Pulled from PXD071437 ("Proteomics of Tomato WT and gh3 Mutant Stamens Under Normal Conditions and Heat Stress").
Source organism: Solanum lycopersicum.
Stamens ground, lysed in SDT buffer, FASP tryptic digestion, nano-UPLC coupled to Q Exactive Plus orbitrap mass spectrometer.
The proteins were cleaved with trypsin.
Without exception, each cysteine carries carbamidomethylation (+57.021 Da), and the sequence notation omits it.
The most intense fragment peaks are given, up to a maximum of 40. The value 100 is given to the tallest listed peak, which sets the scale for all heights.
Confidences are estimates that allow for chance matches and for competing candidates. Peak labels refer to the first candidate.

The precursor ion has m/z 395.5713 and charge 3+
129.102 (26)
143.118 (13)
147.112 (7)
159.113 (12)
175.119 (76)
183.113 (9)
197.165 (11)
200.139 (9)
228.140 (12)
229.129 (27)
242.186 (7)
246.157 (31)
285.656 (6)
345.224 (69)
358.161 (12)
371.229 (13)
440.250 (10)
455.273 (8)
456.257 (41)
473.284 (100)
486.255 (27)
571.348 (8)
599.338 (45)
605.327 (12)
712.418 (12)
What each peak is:
- 175.119: y1
- 229.129: y2-NH3
- 242.186: b2
- 246.157: y2
- 345.224: y3
- 358.161: internal LED
- 371.229: b3
- 455.273: y4-H2O
- 456.257: y4-NH3
- 473.284: y4
- 486.255: b4
- 571.348: a5
- 599.338: b5
- 712.418: b6
Top hit: KLEDLLQVAR (99%)
PTMs: none; Formula: C52H93N15O16; Theoretical neutral mass: 1183.6925 Da; Error: -0.3 ppm; Matched intensity: 79%; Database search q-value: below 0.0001